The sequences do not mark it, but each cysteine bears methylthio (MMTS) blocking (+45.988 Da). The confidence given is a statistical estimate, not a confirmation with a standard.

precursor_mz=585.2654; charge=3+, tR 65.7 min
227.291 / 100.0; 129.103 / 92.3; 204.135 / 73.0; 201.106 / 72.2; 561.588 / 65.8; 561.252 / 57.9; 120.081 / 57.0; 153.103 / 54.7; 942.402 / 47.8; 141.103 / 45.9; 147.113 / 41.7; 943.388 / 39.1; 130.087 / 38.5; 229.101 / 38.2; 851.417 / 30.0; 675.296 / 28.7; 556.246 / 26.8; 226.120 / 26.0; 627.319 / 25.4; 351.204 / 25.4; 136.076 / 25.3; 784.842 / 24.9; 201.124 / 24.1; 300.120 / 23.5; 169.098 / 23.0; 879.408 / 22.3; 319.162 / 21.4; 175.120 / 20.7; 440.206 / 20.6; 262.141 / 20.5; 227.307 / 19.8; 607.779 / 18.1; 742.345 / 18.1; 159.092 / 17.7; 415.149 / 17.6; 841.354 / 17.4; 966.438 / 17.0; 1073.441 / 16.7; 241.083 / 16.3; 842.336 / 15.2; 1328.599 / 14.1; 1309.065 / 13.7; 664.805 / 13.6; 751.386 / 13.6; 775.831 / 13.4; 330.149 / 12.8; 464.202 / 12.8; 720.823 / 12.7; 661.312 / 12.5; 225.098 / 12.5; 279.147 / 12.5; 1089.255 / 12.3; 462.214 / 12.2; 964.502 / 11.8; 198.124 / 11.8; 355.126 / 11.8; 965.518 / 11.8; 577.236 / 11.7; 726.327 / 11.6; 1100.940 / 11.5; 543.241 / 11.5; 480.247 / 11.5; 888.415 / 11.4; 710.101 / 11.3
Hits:
1. APQENFTSHDFEFGK [99%]
Modified residues: none | Calculated mass: 1752.7744 Da | Precursor mass error: +0.0 ppm | Intensity explained: 40% | Bond coverage: 12 of 14 | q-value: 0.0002 | Precursor neutral mass: 1752.774 Da | Order taken from the database: Q3-E4, F6-T7
Marked peaks: y1 = 147.11 | y2 = 204.14 | y3 = 351.20 | y4 = 480.25 | y5 = 627.32 | y6 = 742.35 | y7 = 879.41 | y7^2 = 440.21 | y8 = 966.44 | y10^2 = 607.78 | y11 = 1328.60 | y11^2 = 664.81 | y14^3 = 561.59 | b2 = 169.10 | b13^2 = 775.83 | y1-H2O = 129.10 | y1-NH3 = 130.09 | y13-NH3^2 = 784.84 | b3-H2O = 279.15 | a2 = 141.10 | Imm-F = 120.08

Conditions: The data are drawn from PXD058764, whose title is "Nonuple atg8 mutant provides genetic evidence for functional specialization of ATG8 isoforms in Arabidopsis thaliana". The sample is from Arabidopsis thaliana. Sample details: strain: Col-0; material: seedlings, 7-day-old; extract: streptavidin pull-down of biotinylated proteins, on-bead trypsin digest. Peptides were produced with trypsin as the protease. Fragmentation was carried out by HCD, with Orbitrap Exploris 480 as the instrument.